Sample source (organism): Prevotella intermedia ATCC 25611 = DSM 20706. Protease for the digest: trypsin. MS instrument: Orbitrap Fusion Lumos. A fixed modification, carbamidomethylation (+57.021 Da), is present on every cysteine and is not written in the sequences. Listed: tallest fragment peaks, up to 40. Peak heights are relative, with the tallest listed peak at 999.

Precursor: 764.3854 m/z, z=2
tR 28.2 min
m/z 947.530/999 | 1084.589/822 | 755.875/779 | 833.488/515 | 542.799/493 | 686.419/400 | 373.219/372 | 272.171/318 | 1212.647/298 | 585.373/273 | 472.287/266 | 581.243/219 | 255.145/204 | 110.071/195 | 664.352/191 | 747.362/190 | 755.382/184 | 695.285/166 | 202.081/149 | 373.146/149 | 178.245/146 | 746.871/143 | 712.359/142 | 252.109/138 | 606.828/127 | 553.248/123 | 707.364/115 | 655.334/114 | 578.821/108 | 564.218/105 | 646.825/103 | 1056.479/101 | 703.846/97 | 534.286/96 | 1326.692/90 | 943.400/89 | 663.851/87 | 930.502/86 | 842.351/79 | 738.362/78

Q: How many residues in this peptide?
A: Length: 14 residues.

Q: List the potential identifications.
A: NSNGAHNFTIVTPR
Assignment confidence: very strong, 99%

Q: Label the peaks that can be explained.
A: 272.171 (y2) | 373.219 (y3) | 472.287 (y4) | 585.373 (y5) | 686.419 (y6) | 833.488 (y7) | 947.530 (y8) | 1084.589 (y9) | 542.799 (y9++) | 1212.647 (y11) | 606.828 (y11++) | 1326.692 (y12) | 663.851 (y12++) | 707.364 (y13++) | 202.081 (b2) | 373.146 (b4) | 581.243 (b6) | 695.285 (b7) | 842.351 (b8) | 943.400 (b9) | 1056.479 (b10) | 255.145 (y2-NH3) | 930.502 (y8-NH3) | 534.286 (y9-NH3++) | 655.334 (y12-NH3++) | 564.218 (b6-NH3) | 553.248 (a6) | 755.382 (parent-H2O++) | 755.875 (parent-NH3++) | 252.109 (HN internal) | 110.071 (H immonium)

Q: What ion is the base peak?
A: Ion y8 is the peak at m/z 947.530: the last 8 residues (NFTIVTPR), charge 1+.